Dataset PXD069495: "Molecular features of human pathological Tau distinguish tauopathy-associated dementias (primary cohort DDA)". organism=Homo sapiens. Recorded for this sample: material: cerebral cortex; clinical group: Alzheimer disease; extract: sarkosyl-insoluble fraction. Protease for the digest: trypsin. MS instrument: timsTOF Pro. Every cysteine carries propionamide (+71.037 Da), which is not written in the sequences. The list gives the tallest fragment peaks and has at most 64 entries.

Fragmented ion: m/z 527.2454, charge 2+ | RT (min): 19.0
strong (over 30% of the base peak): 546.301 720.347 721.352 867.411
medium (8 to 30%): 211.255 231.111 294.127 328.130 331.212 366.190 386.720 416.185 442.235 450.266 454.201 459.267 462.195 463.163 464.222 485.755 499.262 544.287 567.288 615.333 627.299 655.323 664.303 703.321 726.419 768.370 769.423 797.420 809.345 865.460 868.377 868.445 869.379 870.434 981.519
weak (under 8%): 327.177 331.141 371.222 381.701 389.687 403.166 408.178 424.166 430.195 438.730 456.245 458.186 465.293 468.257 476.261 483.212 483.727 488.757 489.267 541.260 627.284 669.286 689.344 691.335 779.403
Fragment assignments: 331.21 (y3), 442.24 (y4-NH3), 459.27 (y4), 546.30 (y5), 703.32 (y6-NH3), 720.35 (y6), 867.41 (y7)
Call: GEFCSQGVR (99%)
Mods: only the fixed ones
Elemental formula: C43H68N14O15S
Precursor mass error: +5.0 ppm
Explained intensity: 33%
Bonds covered: 5 of 8
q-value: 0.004